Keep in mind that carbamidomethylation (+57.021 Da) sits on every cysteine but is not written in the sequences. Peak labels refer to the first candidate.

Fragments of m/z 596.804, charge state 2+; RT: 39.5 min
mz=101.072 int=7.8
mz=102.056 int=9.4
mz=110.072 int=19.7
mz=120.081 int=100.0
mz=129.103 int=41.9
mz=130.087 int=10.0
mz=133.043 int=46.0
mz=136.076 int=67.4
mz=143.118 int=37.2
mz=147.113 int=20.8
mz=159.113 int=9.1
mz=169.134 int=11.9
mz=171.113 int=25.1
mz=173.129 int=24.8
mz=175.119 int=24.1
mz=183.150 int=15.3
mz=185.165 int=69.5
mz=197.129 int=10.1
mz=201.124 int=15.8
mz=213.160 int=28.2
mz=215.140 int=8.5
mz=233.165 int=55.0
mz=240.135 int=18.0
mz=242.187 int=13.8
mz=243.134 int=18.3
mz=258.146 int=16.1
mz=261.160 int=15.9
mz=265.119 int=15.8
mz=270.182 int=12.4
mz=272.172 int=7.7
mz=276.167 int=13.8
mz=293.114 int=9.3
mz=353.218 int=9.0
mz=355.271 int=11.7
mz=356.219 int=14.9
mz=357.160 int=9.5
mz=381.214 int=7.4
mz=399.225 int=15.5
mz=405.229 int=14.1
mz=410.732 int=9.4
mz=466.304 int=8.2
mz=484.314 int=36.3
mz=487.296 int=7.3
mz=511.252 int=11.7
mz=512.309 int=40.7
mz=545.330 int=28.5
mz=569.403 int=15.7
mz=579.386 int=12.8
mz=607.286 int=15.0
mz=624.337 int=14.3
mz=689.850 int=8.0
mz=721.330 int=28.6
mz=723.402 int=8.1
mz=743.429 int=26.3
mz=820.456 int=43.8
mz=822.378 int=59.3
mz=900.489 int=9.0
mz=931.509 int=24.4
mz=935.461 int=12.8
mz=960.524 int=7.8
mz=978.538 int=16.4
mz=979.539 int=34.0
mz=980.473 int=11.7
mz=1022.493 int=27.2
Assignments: 143.118: a2, 171.113: b2, 175.119: y1, 240.135: b3-H2O, 258.146: b3, 353.218: b4-H2O, 405.229: y3, 607.286: y5, 721.330: y6, 822.378: y7, 935.461: y8, 1022.493: y9
Best hit: GLSLTNSDVMR
Confidence: 99%
Elemental formula: C48H85N15O18S | Calculated monoisotopic mass: 1191.5918 Da | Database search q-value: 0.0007 | Residues whose order the peaks leave open: G1-L2, S7-D8, V9-M10

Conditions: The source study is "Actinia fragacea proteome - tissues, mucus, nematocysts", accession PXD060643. Species sampled: Actinia fragacea. Sample details: extract: SDT buffer protein extract, trypsin digest. Proteolysis: trypsin. Instrument: Q Exactive HF (fragmentation by HCD).